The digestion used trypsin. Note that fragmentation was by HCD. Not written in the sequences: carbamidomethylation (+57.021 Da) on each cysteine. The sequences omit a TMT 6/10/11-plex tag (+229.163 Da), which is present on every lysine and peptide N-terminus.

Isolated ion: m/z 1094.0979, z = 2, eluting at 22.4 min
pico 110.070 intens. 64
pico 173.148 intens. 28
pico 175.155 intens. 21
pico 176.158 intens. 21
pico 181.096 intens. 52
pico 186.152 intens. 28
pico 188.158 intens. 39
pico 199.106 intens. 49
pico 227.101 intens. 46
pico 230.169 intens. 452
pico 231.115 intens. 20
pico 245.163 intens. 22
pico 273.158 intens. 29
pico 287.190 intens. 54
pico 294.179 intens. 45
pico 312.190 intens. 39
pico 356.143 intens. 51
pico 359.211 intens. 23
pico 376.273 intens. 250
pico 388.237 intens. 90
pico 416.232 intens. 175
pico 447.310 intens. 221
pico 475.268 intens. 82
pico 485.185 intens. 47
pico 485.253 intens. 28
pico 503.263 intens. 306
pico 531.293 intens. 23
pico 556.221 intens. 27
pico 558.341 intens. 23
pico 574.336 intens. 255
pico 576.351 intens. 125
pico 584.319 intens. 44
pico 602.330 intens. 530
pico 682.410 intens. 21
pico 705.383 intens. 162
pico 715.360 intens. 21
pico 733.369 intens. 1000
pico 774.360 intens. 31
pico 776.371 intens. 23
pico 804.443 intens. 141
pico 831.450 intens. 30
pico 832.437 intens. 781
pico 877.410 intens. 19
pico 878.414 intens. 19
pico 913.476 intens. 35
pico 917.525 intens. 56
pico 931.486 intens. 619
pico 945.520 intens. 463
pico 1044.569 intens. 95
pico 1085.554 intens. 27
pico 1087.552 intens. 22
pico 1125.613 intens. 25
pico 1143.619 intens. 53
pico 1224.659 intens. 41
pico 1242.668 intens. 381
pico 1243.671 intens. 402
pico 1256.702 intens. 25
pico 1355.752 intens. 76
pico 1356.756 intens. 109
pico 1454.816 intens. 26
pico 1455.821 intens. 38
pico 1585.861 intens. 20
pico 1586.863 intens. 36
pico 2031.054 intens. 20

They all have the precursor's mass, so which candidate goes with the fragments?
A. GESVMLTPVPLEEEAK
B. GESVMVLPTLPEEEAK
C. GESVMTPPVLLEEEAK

B, that is, GESVMVLPTLPEEEAK.

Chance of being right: 99%
Ion assignments: [(181.096, "int PT-18"), (199.106, "int PT"), (227.101, "int PE"), (230.169, "cleaved tag"), (231.115, "int VM"), (287.190, "b1"), (294.179, "int LPT-18"), (312.190, "int LPT"), (356.143, "int PEE"), (376.273, "y1"), (388.237, "a2"), (416.232, "b2"), (447.310, "y2"), (475.268, "a3"), (485.185, "int PEEE"), (485.253, "b3-18"), (503.263, "b3"), (556.221, "int PEEEA"), (558.341, "y3-18"), (574.336, "a4"), (576.351, "y3"), (584.319, "b4-18"), (602.330, "b4"), (715.360, "b5-18"), (733.369, "b5"), (804.443, "a6"), (832.437, "b6"), (913.476, "y6-18"), (917.525, "a7"), (931.486, "y6"), (945.520, "b7"), (1044.569, "y7"), (1125.613, "b9-18"), (1143.619, "b9"), (1224.659, "y9-18"), (1242.668, "y9"), (1243.671, "y9 iso1"), (1256.702, "b10"), (1355.752, "y10"), (1356.756, "y10 iso1"), (1454.816, "y11"), (1455.821, "y11 iso1"), (1585.861, "y12"), (1586.863, "y12 iso1")]